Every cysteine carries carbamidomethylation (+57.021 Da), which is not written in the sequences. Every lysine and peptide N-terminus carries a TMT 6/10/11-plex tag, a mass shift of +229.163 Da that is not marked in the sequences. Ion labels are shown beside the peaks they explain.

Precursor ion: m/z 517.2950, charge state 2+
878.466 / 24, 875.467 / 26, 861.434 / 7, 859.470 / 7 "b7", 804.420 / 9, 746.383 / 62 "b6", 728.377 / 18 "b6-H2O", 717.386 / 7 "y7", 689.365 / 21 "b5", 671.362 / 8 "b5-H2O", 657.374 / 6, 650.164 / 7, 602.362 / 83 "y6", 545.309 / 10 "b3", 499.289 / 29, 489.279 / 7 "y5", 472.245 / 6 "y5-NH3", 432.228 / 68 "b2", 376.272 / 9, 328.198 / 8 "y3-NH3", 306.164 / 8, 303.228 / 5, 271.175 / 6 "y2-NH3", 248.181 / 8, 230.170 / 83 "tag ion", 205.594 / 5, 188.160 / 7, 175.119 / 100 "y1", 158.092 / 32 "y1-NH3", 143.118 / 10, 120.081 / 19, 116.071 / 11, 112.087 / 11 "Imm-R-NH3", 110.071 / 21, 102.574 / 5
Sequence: SDIGSGIR - 99%
Calculated mass: 1032.5767 Da
Intensity explained: 71%
Cleavages seen: 6 of 7
Source protein: Inhibitor of nuclear factor kappa-B kinase subunit alpha (CHUK, O15111)
Termini: one end was not made by the enzyme
Order not shown by the fragments: G4-S5

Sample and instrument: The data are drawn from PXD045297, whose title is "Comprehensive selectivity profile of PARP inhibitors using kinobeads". Species of origin: Homo sapiens. Sample conditions: material: lysate mix of HEK293, K-562, HepG2 cells and placenta; method: kinobeads pull-down, TMT labelled. Enzyme: trypsin.